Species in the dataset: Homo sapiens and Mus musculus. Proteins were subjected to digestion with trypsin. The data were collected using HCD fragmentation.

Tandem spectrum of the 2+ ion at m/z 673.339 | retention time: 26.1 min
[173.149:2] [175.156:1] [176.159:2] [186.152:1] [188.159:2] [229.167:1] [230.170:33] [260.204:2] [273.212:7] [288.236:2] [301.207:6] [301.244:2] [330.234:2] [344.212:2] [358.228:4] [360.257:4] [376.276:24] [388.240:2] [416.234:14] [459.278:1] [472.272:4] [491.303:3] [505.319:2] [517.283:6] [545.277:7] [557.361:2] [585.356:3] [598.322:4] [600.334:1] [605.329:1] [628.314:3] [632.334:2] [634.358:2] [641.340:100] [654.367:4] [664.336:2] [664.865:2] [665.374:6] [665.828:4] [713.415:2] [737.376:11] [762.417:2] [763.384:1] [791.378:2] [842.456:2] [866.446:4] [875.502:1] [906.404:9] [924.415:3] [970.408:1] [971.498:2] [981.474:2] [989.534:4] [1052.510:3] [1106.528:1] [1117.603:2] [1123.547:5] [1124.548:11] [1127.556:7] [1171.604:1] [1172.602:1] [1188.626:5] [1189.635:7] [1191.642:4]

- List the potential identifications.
  (+229.16)-ADEM(+15.99)YDK(+229.16)
Chance of being right: 99%

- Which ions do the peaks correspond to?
  y1 376.276
y2 491.303
y3 654.367
b1 301.207
b2 416.234
b3 545.277
b6 970.408
y5-CH4SO 866.446
y6-CH4SO 981.474
b4-CH4SO 628.314
b5-CH4SO 791.378
b6-CH4SO 906.404
a1 273.212
a2 388.240
a3 517.283
p-CH4SO++ 641.340
p-H2O++ 664.336
whole tag 230.170

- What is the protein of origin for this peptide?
  Mitochondrial import receptor subunit TOM70 (TOMM70, O94826, Homo sapiens), residues 495 to 501 (not unique: other genes encoding it, 2).

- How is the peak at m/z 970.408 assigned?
  m/z: 970.408 | Ion: b6 | Description: the first 6 residues (ADEMYD), charge 1+

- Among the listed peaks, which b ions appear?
  b1, b2, b3 and b6.

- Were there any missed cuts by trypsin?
  Missed sites: 0.